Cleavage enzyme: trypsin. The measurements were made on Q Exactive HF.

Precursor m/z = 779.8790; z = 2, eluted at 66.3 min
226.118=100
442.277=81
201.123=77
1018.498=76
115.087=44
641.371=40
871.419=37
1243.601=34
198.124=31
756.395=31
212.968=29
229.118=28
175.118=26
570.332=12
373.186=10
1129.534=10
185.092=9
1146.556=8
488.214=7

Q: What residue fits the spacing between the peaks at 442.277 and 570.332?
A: Gap: 128.055 | Match: glutamine (Q) | Residue mass: 128.059

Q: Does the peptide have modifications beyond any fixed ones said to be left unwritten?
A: No modifications to list.

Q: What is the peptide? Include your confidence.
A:
* DLSPQFDDAQPAVR (99%)

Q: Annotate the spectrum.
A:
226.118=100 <int(PQ)>
442.277=81 <y4>
201.123=77 <a2>
1018.498=76 <y9>
115.087=44 <none>
641.371=40 <y6>
871.419=37 <y8>
1243.601=34 <y11>
198.124=31 <int(PQ-CO)>
756.395=31 <y7>
212.968=29 <none>
229.118=28 <b2>
175.118=26 <y1>
570.332=12 <y5>
373.186=10 <int(PQF)>
1129.534=10 <y10-NH3>
185.092=9 <int(SP)>
1146.556=8 <y10>
488.214=7 <int(PQFD)>

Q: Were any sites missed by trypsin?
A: No missed sites.

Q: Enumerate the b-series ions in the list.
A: b2.

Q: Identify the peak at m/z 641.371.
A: Assignment for m/z 641.371: y6, i.e. the last 6 residues (AQPAVR), charge 1+.

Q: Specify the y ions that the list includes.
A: y1, y4, y5, y6, y7, y8, y9, y10 and y11.